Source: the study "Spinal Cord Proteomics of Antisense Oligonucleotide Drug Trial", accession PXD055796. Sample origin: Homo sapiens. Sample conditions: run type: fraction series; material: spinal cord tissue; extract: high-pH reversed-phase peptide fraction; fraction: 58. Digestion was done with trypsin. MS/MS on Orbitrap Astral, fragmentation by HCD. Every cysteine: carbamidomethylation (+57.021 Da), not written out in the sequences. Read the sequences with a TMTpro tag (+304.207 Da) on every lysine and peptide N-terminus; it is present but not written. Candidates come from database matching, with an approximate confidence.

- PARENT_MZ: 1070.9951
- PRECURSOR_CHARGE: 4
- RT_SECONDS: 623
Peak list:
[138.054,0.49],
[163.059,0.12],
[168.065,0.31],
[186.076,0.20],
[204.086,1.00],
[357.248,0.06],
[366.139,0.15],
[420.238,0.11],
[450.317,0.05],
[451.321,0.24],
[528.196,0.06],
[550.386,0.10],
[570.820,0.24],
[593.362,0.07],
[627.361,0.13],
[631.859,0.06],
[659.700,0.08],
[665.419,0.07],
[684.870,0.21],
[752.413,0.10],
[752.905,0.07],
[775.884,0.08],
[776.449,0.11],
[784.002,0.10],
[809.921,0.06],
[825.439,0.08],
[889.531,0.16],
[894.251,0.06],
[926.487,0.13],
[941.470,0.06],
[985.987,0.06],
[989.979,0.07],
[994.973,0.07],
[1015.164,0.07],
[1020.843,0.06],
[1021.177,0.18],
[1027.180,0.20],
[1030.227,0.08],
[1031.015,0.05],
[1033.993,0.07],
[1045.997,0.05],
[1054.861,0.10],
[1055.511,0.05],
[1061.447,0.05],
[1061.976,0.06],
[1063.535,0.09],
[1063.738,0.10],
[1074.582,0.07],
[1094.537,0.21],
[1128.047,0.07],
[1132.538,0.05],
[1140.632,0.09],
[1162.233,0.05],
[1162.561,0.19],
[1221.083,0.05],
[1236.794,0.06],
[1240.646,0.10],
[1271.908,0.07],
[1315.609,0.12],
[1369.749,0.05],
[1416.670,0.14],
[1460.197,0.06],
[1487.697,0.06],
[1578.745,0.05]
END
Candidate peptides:
- DGSIVIHNLDYSDNGTFTCDVK carrying about 1200 Da of N-glycan of unsettled composition, taking the precursor as the M+2 isotope peak (prob. 90%)
Neutral mass: 4279.951 Da
Identified fragments:
* 138.05 = HexNAc fragment oxonium
* 168.07 = HexNAc-2H2O oxonium
* 186.08 = HexNAc-H2O oxonium
* 204.09 = HexNAc oxonium
* 366.14 = HexHexNAc oxonium
* 420.24 = b1
* 451.32 = y1
* 528.20 = Hex2HexNAc oxonium
* 550.39 = y2
* 570.82 = b8 2+
* 627.36 = b9 2+
* 665.42 = y3
* 684.87 = b10 2+
* 776.45 = b5
* 809.92 = b12 2+
* 825.44 = y4
* 889.53 = b6
* 926.49 = y5
* 994.97 = b16-NH3 2+
* 1094.54 = Y1 3+
* 1140.63 = b8
* 1162.23 = Y2 3+
* 1162.56 = Y2 3+ isotope